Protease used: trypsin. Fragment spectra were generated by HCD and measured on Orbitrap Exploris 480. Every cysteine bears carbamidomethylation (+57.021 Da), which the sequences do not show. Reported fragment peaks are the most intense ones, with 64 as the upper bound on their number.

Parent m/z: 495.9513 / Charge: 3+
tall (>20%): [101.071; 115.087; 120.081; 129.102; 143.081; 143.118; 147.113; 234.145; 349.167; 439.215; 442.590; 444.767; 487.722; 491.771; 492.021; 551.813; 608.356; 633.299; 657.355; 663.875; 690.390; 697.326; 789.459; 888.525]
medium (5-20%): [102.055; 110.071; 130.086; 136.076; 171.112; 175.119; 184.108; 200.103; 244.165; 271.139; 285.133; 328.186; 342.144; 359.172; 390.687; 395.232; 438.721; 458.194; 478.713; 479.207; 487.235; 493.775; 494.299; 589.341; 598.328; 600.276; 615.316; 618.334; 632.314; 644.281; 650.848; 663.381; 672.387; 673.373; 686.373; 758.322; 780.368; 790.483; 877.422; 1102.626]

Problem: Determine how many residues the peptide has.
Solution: 14 residues in total.

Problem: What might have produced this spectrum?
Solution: AAQLDVVVTNKTAR (very strong)

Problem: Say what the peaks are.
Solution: {"175.119": "y1+", "589.341": "y5+", "690.390": "y6+", "789.459": "y7+", "395.232": "y7++", "888.525": "y8+", "444.767": "y8++", "494.299": "y9++", "1102.626": "y10+", "551.813": "y10++", "608.356": "y11++", "672.387": "y12++", "143.081": "b2+", "271.139": "b3+", "663.381": "y12-H2O++", "663.875": "y12-NH3++", "115.087": "a2+", "328.186": "int LDV", "101.071": "imm(Q)"}

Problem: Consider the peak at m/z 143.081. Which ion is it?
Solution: The peak at m/z 143.081 comes from b2+, that is, the first 2 residues (AA), charge 1+.

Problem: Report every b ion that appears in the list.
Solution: b2 and b3.

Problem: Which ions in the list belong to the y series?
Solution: y1, y5, y6, y7, y8, y9, y10, y11 and y12.